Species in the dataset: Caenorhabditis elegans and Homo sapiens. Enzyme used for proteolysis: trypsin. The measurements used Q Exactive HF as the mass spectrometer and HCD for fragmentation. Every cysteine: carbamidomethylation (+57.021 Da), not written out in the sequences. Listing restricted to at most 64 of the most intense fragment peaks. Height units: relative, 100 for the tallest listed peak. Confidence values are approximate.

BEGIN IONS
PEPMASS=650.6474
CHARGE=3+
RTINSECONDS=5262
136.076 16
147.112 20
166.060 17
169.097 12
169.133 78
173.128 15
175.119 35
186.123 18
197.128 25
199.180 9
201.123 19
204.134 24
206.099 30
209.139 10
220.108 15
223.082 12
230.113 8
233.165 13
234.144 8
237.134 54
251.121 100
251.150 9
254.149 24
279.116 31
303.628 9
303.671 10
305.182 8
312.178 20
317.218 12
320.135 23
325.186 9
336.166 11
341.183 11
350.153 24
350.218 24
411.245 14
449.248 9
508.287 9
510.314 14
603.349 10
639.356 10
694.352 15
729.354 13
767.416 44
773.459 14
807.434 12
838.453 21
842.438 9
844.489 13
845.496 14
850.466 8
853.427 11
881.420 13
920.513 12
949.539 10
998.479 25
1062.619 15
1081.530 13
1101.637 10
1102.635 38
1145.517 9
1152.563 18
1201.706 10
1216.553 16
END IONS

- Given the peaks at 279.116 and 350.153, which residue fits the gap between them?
  The residue matching the gap of 71.037 is alanine (A), residue mass 71.037.

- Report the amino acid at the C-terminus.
  It is arginine (R).

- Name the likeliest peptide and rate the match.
  * MFAASLLAM(+15.99)CAGAEVVHR | 0.99

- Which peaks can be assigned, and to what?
  y1 at 175.119; AAS internal at 230.113; a2 at 251.121; b2 at 279.116; y2 at 312.178; b3 at 350.153; y3 at 411.245; y4 at 510.314; y5 at 639.356; y7 at 767.416; y8 at 838.453; y9 at 998.479; y10 at 1145.517; y11-CH4SO at 1152.563; y11 at 1216.553
Probable second peptide in the scan: VHLVGIDIFTGK, 2+, precursor 649.88. Ions: y1 at 147.112; y2 at 204.134; b2 at 237.134; y3 at 305.182; b3 at 350.218; y8 at 850.466; y9 at 949.539; y10 at 1062.619